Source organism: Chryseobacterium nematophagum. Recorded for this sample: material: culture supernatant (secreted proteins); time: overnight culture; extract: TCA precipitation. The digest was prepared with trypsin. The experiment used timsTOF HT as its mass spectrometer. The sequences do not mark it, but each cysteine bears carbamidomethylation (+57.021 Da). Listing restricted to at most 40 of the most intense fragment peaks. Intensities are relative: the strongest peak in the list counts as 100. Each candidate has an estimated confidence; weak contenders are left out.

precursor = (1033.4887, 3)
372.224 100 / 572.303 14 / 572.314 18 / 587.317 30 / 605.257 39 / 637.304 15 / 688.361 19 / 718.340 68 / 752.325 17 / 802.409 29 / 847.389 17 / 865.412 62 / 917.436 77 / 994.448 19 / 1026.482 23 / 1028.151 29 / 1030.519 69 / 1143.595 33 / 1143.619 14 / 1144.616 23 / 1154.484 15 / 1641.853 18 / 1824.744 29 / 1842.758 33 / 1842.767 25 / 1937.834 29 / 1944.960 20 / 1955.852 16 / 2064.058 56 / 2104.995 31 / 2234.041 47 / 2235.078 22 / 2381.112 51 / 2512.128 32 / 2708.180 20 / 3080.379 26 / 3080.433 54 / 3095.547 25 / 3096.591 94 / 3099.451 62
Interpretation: INDDFLFECTNSQGNSILLDNTSQPGAK (90%)
Modified residues: only the fixed ones; Molecular formula: C131H204N36O49S; Error: +4.6 ppm; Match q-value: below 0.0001; Precursor neutral mass: 3097.444 Da
Labelled peaks:
* 372.224 = y4+
* 572.303 = y11++
* 587.317 = y6+
* 605.257 = b5+
* 688.361 = y7+
* 718.340 = b6+
* 802.409 = y8+
* 847.389 = b7-H2O+
* 865.412 = b7+
* 917.436 = y9+
* 994.448 = b8+
* 1030.519 = y10+
* 1143.595 = y11+
* 1154.484 = b9+
* 1824.744 = b16-H2O+
* 1842.758 = b16+
* 1937.834 = b17-H2O+
* 1944.960 = y19+
* 1955.852 = b17+
* 2104.995 = y20+
* 2234.041 = y21+
* 2381.112 = y22+
* 2512.128 = b22+